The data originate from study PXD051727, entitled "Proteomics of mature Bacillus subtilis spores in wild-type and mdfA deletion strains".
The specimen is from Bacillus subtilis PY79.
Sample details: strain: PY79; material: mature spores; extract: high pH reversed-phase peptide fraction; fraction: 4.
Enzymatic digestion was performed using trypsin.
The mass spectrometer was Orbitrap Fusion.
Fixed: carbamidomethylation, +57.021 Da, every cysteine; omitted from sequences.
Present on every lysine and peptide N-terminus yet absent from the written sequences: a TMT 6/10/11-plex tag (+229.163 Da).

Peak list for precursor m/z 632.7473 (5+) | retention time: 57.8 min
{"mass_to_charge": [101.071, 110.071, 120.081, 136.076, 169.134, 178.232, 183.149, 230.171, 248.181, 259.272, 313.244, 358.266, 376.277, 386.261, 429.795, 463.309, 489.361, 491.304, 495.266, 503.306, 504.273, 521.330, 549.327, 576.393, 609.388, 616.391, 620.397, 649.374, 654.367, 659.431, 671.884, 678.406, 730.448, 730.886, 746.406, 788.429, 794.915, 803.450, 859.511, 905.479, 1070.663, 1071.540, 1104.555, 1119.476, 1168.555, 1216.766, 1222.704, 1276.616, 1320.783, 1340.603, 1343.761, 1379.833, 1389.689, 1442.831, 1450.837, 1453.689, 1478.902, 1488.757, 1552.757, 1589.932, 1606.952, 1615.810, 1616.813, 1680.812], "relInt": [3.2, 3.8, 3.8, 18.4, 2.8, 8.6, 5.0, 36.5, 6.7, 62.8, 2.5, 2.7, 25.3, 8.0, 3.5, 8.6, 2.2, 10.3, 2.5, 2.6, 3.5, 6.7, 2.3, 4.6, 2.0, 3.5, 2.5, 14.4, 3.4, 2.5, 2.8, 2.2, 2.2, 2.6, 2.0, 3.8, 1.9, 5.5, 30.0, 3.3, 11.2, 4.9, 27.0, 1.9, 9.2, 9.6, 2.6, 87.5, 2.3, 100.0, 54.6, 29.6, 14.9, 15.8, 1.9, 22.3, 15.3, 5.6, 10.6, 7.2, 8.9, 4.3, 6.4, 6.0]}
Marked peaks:
| m/z | ion |
|---|---|
| 1340.60 | b9 |
| 230.17 | intact tag |
| 859.51 | y6 |
| 1379.83 | y8 |
| 1104.56 | b7-CH4SO |
| 376.28 | y1 |
| 1453.69 | b10 |
| 136.08 | Imm-Y |
| 1478.90 | y9 |
| 1389.69 | b10-CH4SO |
| 649.37 | y4 |
| 1552.76 | b11 |
| 1216.77 | y7 |
| 1168.56 | b7 |
| 1606.95 | y10 |
| 463.31 | y2 |
| 1589.93 | y10-NH3 |
| 521.33 | YK internal |
| 1616.81 | b12-CH4SO |
| 1680.81 | b12 |
| 1488.76 | b11-CH4SO |
| 101.07 | Imm-Q |
| 358.27 | y1-H2O |
| 620.40 | VYK internal |
Proposed peptide: M(ox)VYREEN(deam)GDIVQVYKPIGESK via the M+1 peak
Certainty: 0.90
Alternative assignments: n/a
Chemical formula: C132[13C]12H231N30[15N]3O43S
Monoisotopic mass: 3157.6938 Da
Intensity explained: 54%
Source protein: Surfactin synthase subunit 2 (srfAB, Q04747)
Residues: 3174-3194
Organism: Bacillus subtilis
Neutral mass: 3158.700 Da (M+1 peak)
Residues the ladder does not order: M1-N7, G8-D9, P16-I17, G18-E19